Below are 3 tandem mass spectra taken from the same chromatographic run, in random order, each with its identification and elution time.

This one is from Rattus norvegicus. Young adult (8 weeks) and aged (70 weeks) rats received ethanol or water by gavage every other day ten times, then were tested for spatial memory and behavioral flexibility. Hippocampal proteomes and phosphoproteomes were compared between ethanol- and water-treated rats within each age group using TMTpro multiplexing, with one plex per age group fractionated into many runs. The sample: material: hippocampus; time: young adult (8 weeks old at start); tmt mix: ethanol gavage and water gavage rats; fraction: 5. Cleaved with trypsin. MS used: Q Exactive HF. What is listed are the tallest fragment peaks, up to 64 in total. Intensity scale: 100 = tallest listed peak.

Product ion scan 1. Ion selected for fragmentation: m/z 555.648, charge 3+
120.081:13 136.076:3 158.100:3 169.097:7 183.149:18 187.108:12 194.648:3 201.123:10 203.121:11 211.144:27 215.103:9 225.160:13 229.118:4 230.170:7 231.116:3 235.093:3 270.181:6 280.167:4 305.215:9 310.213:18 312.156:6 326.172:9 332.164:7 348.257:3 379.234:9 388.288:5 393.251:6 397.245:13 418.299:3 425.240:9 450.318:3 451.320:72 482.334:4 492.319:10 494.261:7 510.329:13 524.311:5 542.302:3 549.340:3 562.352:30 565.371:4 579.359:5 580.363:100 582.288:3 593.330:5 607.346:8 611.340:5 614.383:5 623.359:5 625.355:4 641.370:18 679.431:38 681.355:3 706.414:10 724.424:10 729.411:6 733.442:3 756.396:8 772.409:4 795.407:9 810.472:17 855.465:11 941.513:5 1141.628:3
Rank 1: VDPLVSLMMVEK(+304.21)
Certainty: 99%
What each peak is:
ion	m/z
internal-PL-28	183.15
a2	187.11
internal-SL	201.12
internal-MV-28	203.12
internal-PL	211.14
b2	215.10
internal-VE	229.12
internal-MV	231.12
tag ion	305.22
internal-PLV	310.21
b3	312.16
internal-DPL	326.17
internal-SLM	332.16
a4	397.25
b4	425.24
y1	451.32
internal-PLVSL	510.33
b5	524.31
y2-18	562.35
y2	580.36
b6-18	593.33
b6	611.34
internal-PLVSLM	641.37
y3	679.43
b7-18	706.41
b7	724.42
y4	810.47
b8	855.47
y5	941.51
y7	1141.63
Recorded at 102.5 min

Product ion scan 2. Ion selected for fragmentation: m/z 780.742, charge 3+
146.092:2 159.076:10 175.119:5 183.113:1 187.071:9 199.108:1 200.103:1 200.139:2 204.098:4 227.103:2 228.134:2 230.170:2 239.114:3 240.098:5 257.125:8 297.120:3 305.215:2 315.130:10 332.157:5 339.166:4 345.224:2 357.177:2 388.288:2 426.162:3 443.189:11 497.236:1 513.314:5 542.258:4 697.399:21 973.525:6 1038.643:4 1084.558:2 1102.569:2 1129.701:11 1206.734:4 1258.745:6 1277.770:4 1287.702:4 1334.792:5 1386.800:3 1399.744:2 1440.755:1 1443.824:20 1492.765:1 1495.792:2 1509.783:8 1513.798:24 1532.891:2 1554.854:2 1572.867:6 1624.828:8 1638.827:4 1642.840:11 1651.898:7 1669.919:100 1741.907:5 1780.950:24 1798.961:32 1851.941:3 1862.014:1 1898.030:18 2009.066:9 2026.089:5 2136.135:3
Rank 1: DAQQVEPEGQEK(+304.21)PSPAAVR
Certainty: 99%
What each peak is:
ion	m/z
a2	159.08
y1	175.12
b2	187.07
internal-EP-28	199.11
internal-AQ	200.10
internal-QV-28	200.14
internal-EP	227.10
internal-QV	228.13
internal-QQ	257.13
b3-18	297.12
tag ion	305.22
b3	315.13
internal-QVE-18	339.17
y3	345.22
internal-QVE	357.18
b4-17	426.16
b4	443.19
y5	513.31
b5	542.26
y7	697.40
internal-PEGQEK(+304.21)	973.53
y8	1129.70
y9	1258.75
y10	1386.80
y11	1443.82
y12-18	1554.85
y12	1572.87
y13-18	1651.90
y13	1669.92
y14-18	1780.95
y14	1798.96
y15	1898.03
y16-17	2009.07
y16	2026.09
y17-18	2136.14
Recorded at 42.3 min

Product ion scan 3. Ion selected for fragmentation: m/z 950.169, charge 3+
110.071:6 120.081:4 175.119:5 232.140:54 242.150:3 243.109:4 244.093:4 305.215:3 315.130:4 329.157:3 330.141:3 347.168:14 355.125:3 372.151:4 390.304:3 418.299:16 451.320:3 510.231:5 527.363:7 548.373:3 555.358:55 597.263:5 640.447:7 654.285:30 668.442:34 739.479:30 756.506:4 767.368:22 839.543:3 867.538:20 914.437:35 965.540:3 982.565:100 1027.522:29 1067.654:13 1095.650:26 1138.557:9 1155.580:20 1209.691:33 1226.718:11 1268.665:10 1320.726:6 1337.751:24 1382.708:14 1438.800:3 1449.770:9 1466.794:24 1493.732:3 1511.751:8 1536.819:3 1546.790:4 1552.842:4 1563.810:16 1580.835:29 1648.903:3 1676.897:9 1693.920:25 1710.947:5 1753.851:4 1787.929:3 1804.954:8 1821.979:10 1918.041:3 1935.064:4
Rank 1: (+304.21)-LHIAQDINQENLQLFLGSYN(+0.98)GR
Certainty: 99%
What each peak is:
ion	m/z
imm. H	110.07
imm. F	120.08
y1	175.12
y2	232.14
internal-LQ	242.15
internal-NQ	243.11
internal-QD	244.09
tag ion	305.22
internal-AQD	315.13
y3-18	329.16
y3-17	330.14
y3	347.17
internal-NQE	372.15
a1	390.30
b1	418.30
y4	510.23
a2	527.36
b2	555.36
y5	597.26
a3	640.45
y6	654.29
b3	668.44
b4	739.48
y7	767.37
a5	839.54
b5	867.54
y8	914.44
b6-17	965.54
b6	982.57
y9	1027.52
a7	1067.65
b7	1095.65
y10-17	1138.56
y10	1155.58
b8	1209.69
y11	1268.67
b9-17	1320.73
b9	1337.75
y12	1382.71
a10	1438.80
b10-17	1449.77
b10	1466.79
y13-18	1493.73
y13	1511.75
a11	1552.84
b11-17	1563.81
b11	1580.84
b12-17	1676.90
b12	1693.92
y15	1753.85
b13-17	1804.95
b13	1821.98
b14-17	1918.04
b14	1935.06
Recorded at 98.0 min